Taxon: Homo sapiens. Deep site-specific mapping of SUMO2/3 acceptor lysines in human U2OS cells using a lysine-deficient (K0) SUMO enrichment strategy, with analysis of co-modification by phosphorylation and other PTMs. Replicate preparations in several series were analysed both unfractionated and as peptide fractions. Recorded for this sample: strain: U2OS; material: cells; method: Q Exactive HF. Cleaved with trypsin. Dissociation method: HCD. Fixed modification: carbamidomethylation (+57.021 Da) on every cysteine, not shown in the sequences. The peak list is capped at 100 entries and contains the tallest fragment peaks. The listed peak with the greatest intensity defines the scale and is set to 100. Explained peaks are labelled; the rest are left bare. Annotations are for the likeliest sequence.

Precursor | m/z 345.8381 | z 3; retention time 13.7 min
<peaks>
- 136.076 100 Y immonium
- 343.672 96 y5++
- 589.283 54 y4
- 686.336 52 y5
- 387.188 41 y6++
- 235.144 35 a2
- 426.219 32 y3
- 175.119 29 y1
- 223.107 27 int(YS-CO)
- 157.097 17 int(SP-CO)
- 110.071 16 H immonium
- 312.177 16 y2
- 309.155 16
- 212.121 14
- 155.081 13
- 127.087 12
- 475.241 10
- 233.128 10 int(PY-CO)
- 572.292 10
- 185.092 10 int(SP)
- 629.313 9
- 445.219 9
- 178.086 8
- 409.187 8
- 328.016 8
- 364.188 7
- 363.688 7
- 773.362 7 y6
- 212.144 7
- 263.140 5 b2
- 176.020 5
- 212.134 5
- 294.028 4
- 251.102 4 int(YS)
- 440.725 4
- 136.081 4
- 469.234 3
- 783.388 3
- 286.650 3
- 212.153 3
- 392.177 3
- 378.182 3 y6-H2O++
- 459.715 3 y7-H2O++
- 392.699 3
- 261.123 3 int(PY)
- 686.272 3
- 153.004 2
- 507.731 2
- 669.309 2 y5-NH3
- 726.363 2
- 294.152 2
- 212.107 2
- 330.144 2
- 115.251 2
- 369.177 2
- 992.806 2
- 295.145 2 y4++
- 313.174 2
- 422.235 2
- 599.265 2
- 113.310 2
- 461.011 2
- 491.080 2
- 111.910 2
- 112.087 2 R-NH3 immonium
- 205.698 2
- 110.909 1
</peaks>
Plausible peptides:
1. VYSPYNHR (prob. 0.99)
Modifications: none | Chemical formula: C47H66N14O13 | Theoretical neutral mass: 1034.4934 Da | Explained intensity: 72% | Cleavages seen: 6 of 7 | Source protein: E3 ubiquitin-protein ligase Topors (TOPORS, Q9NS56) | Stretches of unproven order: V1-Y2
Probable second peptide in the scan: PGPGPGPYHR [z=3] - b2 155.08 | b4 309.16 | y3 475.24 | y4 572.29 | y5 629.31 | y6 726.36 | y7 783.39